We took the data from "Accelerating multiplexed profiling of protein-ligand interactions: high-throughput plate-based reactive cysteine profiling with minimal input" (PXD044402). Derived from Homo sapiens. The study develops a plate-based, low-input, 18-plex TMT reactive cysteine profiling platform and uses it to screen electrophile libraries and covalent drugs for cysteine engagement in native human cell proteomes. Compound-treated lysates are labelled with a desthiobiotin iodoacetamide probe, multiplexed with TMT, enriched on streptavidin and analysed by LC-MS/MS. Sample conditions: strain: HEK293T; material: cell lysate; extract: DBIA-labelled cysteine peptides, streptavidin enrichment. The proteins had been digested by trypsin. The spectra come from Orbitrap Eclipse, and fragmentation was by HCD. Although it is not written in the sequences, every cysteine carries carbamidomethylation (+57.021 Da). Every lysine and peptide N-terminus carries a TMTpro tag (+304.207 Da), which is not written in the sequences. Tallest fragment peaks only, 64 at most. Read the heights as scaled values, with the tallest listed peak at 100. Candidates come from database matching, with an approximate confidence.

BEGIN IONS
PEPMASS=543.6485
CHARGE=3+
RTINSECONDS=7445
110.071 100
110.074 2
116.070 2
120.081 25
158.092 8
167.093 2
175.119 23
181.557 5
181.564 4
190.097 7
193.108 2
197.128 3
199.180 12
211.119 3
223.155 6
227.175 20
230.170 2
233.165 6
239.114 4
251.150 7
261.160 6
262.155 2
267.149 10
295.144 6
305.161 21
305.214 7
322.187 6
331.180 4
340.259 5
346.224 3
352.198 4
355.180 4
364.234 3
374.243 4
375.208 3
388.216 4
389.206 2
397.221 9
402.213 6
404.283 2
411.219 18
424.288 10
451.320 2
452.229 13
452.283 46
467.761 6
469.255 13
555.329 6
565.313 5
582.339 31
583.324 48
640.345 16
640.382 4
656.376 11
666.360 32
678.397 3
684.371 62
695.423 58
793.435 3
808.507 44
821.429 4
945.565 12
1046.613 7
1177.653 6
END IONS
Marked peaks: 110.07 [Imm-H]; 120.08 [Imm-F]; 158.09 [y1-NH3]; 175.12 [y1]; 199.18 [int LI-CO]; 211.12 [int TH-CO]; 223.16 [int HL-CO]; 227.18 [int LI]; 233.17 [int LF-CO]; 239.11 [int TH]; 251.15 [int HL]; 261.16 [int LF]; 267.15 [int FF-CO]; 295.14 [int FF]; 305.16 [y2-NH3]; 305.21 [intact tag]; 322.19 [y2]; 340.26 [int LIL]; 352.20 [int THL]; 364.23 [int HLI]; 374.24 [int ILF]; 402.21 [b4-H2O++]; 411.22 [b4++]; 424.29 [a1]; 452.23 [y3-NH3]; 452.28 [b1]; 467.76 [b5++]; 469.26 [y3]; 555.33 [a2]; 565.31 [b2-H2O]; 582.34 [y4]; 583.32 [b2]; 656.38 [a3]; 666.36 [b3-H2O]; 678.40 [y5-NH3]; 684.37 [b3]; 695.42 [y5]; 793.44 [a4]; 808.51 [y6]; 821.43 [b4]; 945.57 [y7]; 1046.61 [y8]; 1177.65 [y9]
Possible sequences: {"FMTHLILFFR": "99%"}
Modifications: only the fixed ones | Formula: C74[13C]7H122N16[15N]2O15S | Matched intensity: 90% | Cleavages seen: 9 of 9 | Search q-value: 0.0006 | Order not shown by the fragments: none